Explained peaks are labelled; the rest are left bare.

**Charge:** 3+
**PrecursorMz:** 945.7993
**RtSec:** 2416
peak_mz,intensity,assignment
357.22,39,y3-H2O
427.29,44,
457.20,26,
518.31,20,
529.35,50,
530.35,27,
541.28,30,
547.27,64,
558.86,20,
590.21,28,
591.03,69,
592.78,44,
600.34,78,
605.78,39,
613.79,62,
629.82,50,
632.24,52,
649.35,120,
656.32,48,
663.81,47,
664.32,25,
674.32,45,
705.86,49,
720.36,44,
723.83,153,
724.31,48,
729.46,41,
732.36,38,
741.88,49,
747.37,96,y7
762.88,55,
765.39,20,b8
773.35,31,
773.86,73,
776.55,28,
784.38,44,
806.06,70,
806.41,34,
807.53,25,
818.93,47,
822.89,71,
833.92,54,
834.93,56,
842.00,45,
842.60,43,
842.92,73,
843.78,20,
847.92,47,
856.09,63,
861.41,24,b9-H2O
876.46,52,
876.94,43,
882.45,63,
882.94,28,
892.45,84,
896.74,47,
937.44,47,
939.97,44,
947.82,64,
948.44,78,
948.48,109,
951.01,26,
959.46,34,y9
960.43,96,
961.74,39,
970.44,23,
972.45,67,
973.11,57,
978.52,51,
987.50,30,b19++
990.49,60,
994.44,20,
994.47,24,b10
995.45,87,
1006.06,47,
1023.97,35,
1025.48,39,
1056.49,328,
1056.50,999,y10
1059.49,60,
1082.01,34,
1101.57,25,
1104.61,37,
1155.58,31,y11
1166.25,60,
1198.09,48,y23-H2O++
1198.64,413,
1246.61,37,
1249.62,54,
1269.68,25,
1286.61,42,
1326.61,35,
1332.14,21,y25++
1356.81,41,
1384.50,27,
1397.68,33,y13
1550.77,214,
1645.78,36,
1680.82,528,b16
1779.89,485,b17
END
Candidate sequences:
1. ATHLGVDANDPYAILEVPPDADDATVR: high
PTMs: none
Calculated mass: 2834.3723 Da
Mass error: +1.3 ppm
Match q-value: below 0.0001
Measured neutral mass: 2834.376 Da

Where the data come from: Taxon: Caulobacter vibrioides NA1000. Experimental condition: strain: NA1000; material: whole cells. The protease used was trypsin. The instrument was timsTOF Pro.